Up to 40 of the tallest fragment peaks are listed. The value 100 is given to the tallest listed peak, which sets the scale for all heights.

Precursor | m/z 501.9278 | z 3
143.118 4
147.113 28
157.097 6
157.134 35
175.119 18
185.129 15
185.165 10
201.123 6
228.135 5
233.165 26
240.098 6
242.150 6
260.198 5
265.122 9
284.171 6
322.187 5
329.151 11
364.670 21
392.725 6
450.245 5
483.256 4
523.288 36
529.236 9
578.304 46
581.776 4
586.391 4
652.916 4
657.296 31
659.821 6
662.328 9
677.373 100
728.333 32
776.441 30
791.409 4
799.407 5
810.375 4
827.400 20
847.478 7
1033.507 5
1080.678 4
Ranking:
#1 DREQQAVVQQFR	0.99
Mods: none
Monoisotopic mass: 1502.7590 Da
Mass error: +1.7 ppm
Explained intensity: 60%
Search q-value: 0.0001
Species: Mus musculus
Residues the ladder does not order: D1-Q4
Annotation: 175.119 is y1 +R, 322.187 is y2 +F, 450.245 is y3 +Q, 578.304 is y4 +Q, 677.373 is y5 +V, 776.441 is y6 +V, 847.478 is y7 +A, 529.236 is b4, 265.122 is b4 2+, 657.296 is b5 +Q, 329.151 is b5 2+, 728.333 is b6 +A, 364.670 is b6 2+, 827.400 is b7 +V, 810.375 is b7-NH3, 799.407 is a7, 228.135 is int VQ

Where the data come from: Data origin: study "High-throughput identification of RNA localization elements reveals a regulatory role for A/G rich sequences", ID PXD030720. Species: Mus musculus. The enzyme used for digestion was trypsin. Spectra from Q Exactive HF. These are deconvoluted peaks, so an ion of higher charge, the precursor included, can appear at its 1+ m/z.